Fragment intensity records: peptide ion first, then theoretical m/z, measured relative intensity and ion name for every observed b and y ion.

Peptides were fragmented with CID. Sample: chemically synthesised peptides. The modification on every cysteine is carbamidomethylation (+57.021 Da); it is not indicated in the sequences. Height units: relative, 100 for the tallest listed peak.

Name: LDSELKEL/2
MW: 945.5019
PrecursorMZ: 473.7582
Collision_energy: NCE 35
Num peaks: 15
229.118 47 b2
261.145 6 y2
316.150 5 b3
359.703 7 y6(2+)
389.239 23 y3
408.211 19 b7(2+)
417.216 5 y7(2+)
445.193 18 b4
502.324 34 y4
558.277 15 b5
631.366 10 y5
686.372 12 b6
718.398 100 y6
815.415 40 b7
833.425 15 y7

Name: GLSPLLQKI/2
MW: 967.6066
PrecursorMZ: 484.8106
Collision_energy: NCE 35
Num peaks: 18
171.113 19 b2
258.145 38 b3
260.197 20 y2
307.715 1 y5(2+)
355.198 2 b4
356.242 34 y6(2+)
388.255 13 y3
399.758 100 y7(2+)
419.263 22 b8(2+)
456.300 14 y8(2+)
468.282 12 b5
501.340 12 y4
581.366 16 b6
614.424 4 y5
709.424 19 b7
711.476 87 y6
798.508 60 y7
837.519 17 b8

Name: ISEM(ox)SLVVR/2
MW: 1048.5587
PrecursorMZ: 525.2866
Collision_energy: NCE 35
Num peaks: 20
175.119 39 y1
201.123 23 b2
243.674 5 y4(2+)
274.187 79 y2
287.190 3 y5(2+)
330.166 8 b3
360.707 6 y6(2+)
373.256 92 y3
425.229 65 y7(2+)
468.745 100 y8(2+)
477.201 32 b4
486.340 40 y4
564.233 11 b5
573.372 74 y5
677.317 26 b6
720.407 73 y6
776.386 23 b7
849.450 97 y7
875.454 29 b8
936.482 85 y8

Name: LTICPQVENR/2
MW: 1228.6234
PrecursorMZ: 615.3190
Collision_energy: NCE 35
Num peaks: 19
215.139 4 b2
289.162 4 y2
328.223 2 b3
371.696 4 y6(2+)
418.204 9 y3
451.711 22 y7(2+)
488.254 13 b4
508.253 22 y8(2+)
517.273 4 y4
558.777 7 y9(2+)
585.307 2 b5
645.331 2 y5
713.365 2 b6
742.384 100 y6
812.433 3 b7
902.415 36 y7
941.476 2 b8
1015.499 11 y8
1055.519 2 b9

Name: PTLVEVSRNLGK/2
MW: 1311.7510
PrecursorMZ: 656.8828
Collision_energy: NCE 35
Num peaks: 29
199.108 5 b2
204.134 7 y2
312.192 21 b3
317.218 6 y3
387.235 2 y7(2+)
411.260 16 b4
431.261 8 y4
441.756 9 b8(2+)
451.756 5 y8(2+)
498.777 19 b9(2+)
501.291 11 y9(2+)
540.303 26 b5
555.319 6 b10(2+)
557.833 51 y10(2+)
583.830 9 b11(2+)
587.362 18 y5
608.356 45 y11(2+)
639.371 47 b6
674.394 52 y6
726.403 4 b7
773.463 58 y7
882.504 14 b8
902.505 100 y8
996.547 15 b9
1001.574 53 y9
1109.631 42 b10
1114.658 20 y10
1166.653 28 b11
1215.706 4 y11

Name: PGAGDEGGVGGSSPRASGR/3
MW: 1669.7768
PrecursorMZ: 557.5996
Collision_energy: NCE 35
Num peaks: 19
226.119 4 b3
283.140 3 b4
365.701 1 y7(2+)
390.210 2 y4
398.167 22 b5
409.217 1 y8(2+)
437.728 3 y9(2+)
466.239 14 y10(2+)
515.773 4 y11(2+)
527.210 4 b6
544.284 12 y12(2+)
546.311 4 y5
572.794 61 y13(2+)
637.316 100 y14(2+)
694.829 20 y15(2+)
723.340 51 y16(2+)
740.321 3 b9
758.859 53 y17(2+)
787.369 81 y18(2+)

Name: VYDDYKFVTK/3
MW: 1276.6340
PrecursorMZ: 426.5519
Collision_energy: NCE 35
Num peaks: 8
263.139 9 b2
378.166 2 b3
393.231 87 y6(2+)
450.745 4 y7(2+)
493.193 19 b4
494.297 9 y4
508.258 74 y8(2+)
589.790 100 y9(2+)

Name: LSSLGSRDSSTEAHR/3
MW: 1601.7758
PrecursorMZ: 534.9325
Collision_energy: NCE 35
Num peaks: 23
175.119 1 y1
201.123 6 b2
288.155 2 b3
307.156 2 y5(2+)
312.178 2 y2
350.672 1 y6(2+)
383.215 9 y3
394.188 4 y7(2+)
401.239 1 b4
452.230 1 b9(2+)
512.258 5 y4
573.268 5 y10(2+)
601.779 40 y11(2+)
610.791 2 b12(2+)
613.305 4 y5
646.310 1 b13(2+)
658.321 11 y12(2+)
700.337 4 y6
701.837 100 y13(2+)
714.839 4 b14(2+)
745.353 41 y14(2+)
787.369 1 y7
816.421 3 b8

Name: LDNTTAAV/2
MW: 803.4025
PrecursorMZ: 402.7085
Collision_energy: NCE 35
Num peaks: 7
118.086 2 y1
189.123 5 y2
229.118 42 b2
576.299 100 y6
616.294 2 b6
687.331 19 b7
691.326 33 y7

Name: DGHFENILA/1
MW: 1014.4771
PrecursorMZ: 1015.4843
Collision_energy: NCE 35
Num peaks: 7
457.183 3 b4
586.226 5 b5
700.269 8 b6
813.353 56 b7
843.436 3 y7
900.457 7 y8
926.437 100 b8

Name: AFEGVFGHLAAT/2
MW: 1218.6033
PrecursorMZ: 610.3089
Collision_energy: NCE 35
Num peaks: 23
191.103 8 y2
219.113 3 b2
348.155 2 b3
375.224 1 y4
405.177 2 b4
479.743 3 b9(2+)
501.256 11 y10(2+)
504.245 17 b5
512.283 3 y5
515.261 29 b10(2+)
550.780 100 b11(2+)
569.304 11 y6
574.790 6 y11(2+)
651.314 7 b6
708.335 1 b7
716.373 22 y7
815.441 2 y8
845.394 4 b8
872.462 6 y9
958.478 7 b9
1001.505 5 y10
1029.515 42 b10
1100.552 22 b11

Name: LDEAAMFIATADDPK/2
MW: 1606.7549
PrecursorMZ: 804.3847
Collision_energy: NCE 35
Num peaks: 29
244.166 15 y2
358.161 5 b3
359.193 11 y3
429.198 8 b4
474.219 37 y4
489.251 3 y9(2+)
500.235 14 b5
545.257 29 y5
554.771 1 y10(2+)
590.289 2 y11(2+)
625.808 2 y12(2+)
631.276 26 b6
646.304 74 y6
690.329 5 y13(2+)
717.341 100 y7
778.344 37 b7
830.425 60 y8
891.428 52 b8
962.465 44 b9
977.494 97 y9
1063.513 14 b10
1108.534 63 y10
1134.550 10 b11
1179.571 28 y11
1249.577 22 b12
1250.609 24 y12
1364.604 26 b13
1379.651 3 y13
1461.657 6 b14

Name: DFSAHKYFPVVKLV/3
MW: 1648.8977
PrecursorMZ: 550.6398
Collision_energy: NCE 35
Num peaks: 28
231.170 5 y2
263.103 14 b2
327.731 66 y6(2+)
350.135 3 b3
359.265 9 y3
401.265 18 y7(2+)
421.172 1 b4
425.198 12 b7(2+)
458.334 15 y4
482.797 6 y8(2+)
498.732 58 b8(2+)
557.402 9 y5
558.231 5 b5
596.793 10 b10(2+)
615.374 13 y10(2+)
646.327 14 b11(2+)
650.892 13 y11(2+)
654.455 100 y6
686.326 10 b6
694.408 72 y12(2+)
710.375 21 b12(2+)
766.917 25 b13(2+)
767.943 5 y13(2+)
801.523 5 y7
849.389 8 b7
964.587 3 y8
996.457 28 b8
1291.647 1 b11

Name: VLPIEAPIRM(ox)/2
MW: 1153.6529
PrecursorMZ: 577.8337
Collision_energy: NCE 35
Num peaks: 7
471.758 100 y8(2+)
532.291 5 y4
552.339 2 b5
603.328 3 y5
623.376 4 b6
732.371 5 y6
942.508 6 y8